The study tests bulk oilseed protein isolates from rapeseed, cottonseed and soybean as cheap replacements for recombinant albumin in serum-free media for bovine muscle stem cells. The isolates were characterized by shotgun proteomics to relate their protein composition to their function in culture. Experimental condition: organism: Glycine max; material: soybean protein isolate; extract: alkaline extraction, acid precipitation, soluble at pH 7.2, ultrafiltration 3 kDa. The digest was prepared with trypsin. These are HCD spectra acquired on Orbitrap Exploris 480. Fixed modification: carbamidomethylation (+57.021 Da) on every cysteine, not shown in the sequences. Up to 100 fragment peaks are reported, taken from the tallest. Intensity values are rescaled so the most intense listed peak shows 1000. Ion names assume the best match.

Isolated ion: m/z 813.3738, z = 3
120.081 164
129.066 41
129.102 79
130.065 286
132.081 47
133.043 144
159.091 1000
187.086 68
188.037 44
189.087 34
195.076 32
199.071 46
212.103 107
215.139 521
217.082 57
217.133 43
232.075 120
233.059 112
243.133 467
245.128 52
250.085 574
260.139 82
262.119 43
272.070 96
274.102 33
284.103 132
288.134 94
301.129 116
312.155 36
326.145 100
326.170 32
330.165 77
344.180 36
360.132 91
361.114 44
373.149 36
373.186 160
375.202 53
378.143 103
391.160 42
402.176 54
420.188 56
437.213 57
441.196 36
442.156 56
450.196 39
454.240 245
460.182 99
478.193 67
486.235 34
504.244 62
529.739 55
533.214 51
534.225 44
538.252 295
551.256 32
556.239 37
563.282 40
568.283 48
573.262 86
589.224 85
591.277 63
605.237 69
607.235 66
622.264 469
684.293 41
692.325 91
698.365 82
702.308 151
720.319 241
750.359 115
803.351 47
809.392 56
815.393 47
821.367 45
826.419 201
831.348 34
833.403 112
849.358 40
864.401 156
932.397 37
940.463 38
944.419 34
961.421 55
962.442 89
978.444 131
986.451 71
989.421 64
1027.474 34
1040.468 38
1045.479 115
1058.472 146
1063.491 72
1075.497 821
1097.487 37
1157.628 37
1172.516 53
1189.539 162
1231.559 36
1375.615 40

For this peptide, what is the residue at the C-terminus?
It is alanine (A).

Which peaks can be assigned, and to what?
[(250.085, "y2"), (378.143, "y3"), (622.264, "y5"), (750.359, "y6"), (864.401, "y7"), (978.444, "y8"), (1075.497, "y9"), (538.252, "y9 2+"), (1189.539, "y10"), (1375.615, "y11"), (803.351, "y13 2+"), (243.133, "b2"), (330.165, "b3"), (720.319, "b7"), (833.403, "b8"), (962.442, "b9"), (1063.491, "b10"), (232.075, "y2-H2O"), (360.132, "y3-H2O"), (361.114, "y3-NH3"), (605.237, "y5-NH3"), (961.421, "y8-NH3"), (1058.472, "y9-NH3"), (529.739, "y9-NH3 2+"), (1172.516, "y10-NH3"), (312.155, "b3-H2O"), (441.196, "b4-H2O"), (702.308, "b7-H2O"), (815.393, "b8-H2O"), (1045.479, "b10-H2O"), (1231.559, "b11-H2O"), (215.139, "a2"), (692.325, "a7"), (189.087, "internal-ES-CO"), (199.071, "internal-ES-H2O"), (212.103, "internal-NP"), (217.082, "internal-ES"), (217.133, "internal-PF-CO"), (245.128, "internal-PF"), (260.139, "internal-TW-CO"), (262.119, "internal-GGF"), (274.102, "internal-SEG"), (288.134, "internal-TW"), (301.129, "internal-WN"), (326.145, "internal-NPN"), (326.170, "internal-IET-H2O"), (344.180, "internal-IET"), (373.186, "internal-PFQ"), (375.202, "internal-GGFI"), (391.160, "internal-EGGF"), (402.176, "internal-TWN"), (454.240, "internal-PNNK"), (533.214, "internal-PFQC"), (698.365, "internal-PNNKPF"), (120.081, "F immonium"), (133.043, "C(cam) immonium"), (159.091, "W immonium")]

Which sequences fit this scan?
1. IESEGGFIETWNPNNKPFQCA | 99%